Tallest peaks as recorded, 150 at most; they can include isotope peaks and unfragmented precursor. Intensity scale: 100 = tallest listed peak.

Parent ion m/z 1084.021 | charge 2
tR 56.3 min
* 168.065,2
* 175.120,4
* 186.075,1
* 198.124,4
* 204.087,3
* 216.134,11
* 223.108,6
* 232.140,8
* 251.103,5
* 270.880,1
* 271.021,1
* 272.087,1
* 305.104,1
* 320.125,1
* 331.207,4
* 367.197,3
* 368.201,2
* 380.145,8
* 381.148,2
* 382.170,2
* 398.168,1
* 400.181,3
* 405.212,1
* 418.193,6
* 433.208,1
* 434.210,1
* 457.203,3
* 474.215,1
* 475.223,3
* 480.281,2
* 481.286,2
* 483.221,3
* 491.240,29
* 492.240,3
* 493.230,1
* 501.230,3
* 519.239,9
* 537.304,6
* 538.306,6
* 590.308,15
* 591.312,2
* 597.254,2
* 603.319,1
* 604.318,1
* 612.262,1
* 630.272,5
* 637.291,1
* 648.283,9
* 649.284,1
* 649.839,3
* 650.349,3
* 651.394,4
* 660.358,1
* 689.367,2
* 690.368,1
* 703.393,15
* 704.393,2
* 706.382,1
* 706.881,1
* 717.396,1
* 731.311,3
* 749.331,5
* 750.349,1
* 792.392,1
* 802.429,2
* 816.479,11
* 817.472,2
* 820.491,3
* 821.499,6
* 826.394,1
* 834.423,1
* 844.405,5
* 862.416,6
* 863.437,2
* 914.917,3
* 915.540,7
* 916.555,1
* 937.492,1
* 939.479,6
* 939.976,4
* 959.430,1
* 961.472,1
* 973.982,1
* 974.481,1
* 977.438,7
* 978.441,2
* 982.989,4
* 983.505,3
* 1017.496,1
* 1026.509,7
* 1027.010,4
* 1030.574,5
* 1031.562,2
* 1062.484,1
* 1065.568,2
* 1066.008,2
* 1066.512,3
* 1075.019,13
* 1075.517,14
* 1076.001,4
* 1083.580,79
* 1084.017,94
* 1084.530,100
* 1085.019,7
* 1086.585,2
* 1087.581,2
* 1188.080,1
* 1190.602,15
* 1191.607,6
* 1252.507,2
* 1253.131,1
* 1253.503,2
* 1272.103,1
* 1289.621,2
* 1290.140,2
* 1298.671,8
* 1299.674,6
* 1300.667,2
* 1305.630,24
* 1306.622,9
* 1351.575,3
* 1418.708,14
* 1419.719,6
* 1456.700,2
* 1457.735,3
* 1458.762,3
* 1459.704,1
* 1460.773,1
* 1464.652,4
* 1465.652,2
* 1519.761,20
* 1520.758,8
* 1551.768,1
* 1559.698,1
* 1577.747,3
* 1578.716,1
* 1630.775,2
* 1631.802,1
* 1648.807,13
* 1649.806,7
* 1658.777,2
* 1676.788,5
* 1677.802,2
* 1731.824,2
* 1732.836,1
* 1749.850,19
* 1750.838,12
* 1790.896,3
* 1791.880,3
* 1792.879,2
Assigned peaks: 175.12 = y1, 198.12 = SK-H2O internal, 216.13 = SK internal, 232.14 = y2, 272.09 = b3-H2O, 331.21 = y3, 400.18 = b4-H2O, 418.19 = b4, 474.22 = y4-NH3, 491.24 = y4, 492.24 = y4+i, 501.23 = b5-H2O, 519.24 = b5, 590.31 = y5, 591.31 = y5+i, 630.27 = b6-H2O, 648.28 = b6, 649.28 = b6+i, 703.39 = y6, 704.39 = y6+i, 731.31 = b7-H2O, 749.33 = b7, 816.48 = y7, 834.42 = a8, 844.41 = b8-H2O, 862.42 = b8, 915.54 = y8, 939.48 = y16(2+), 939.98 = y16(2+)+i, 959.43 = b9-H2O, 973.98 = y17-H2O(2+), 974.48 = y17-H2O(2+)+i, 977.44 = b9, 978.44 = b9+i, 982.99 = y17(2+), 1017.50 = y18-H2O(2+), 1026.51 = y18(2+), 1027.01 = y18(2+)+i, 1030.57 = y9, 1075.02 = precursor-H2O(2+), 1075.52 = precursor-H2O(2+)+i, 1084.02 = precursor(2+), 1190.60 = y10, 1191.61 = y10+i, 1252.51 = b11, 1253.50 = b11+i, 1305.63 = y11, 1306.62 = y11+i, 1351.58 = b12, 1418.71 = y12, 1419.72 = y12+i, 1464.65 = b13, 1465.65 = b13+i, 1519.76 = y13, 1520.76 = y13+i, 1577.75 = b14, 1630.78 = y14-H2O, 1648.81 = y14, 1649.81 = y14+i, 1658.78 = b15-H2O, 1676.79 = b15, 1677.80 = b15+i, 1731.82 = y15-H2O, 1732.84 = y15-H2O+i, 1749.85 = y15, 1750.84 = y15+i
Peptide call: DSSKTETLDC[Carbamidomethyl]DVLLVC[Carbamidomethyl]VGR, probability 0.99
PTMs: carbamidomethylation on C10 and carbamidomethylation on C16
Formula: C88H151N25O34S2
Explained intensity: 59%
Cleavages seen: 18 of 18
From protein: Dihydrolipoyl dehydrogenase (PSYICH_LOCUS2886, A0A9P0G820)
Protein positions: 294-312
Organism: Psylliodes chrysocephalus
Residues whose order the peaks leave open: none

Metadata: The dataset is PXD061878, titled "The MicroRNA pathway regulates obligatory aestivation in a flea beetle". Organism of origin: Psylliodes chrysocephalus. The protein sample was treated with trypsin for digestion. Measured on Q Exactive (HCD).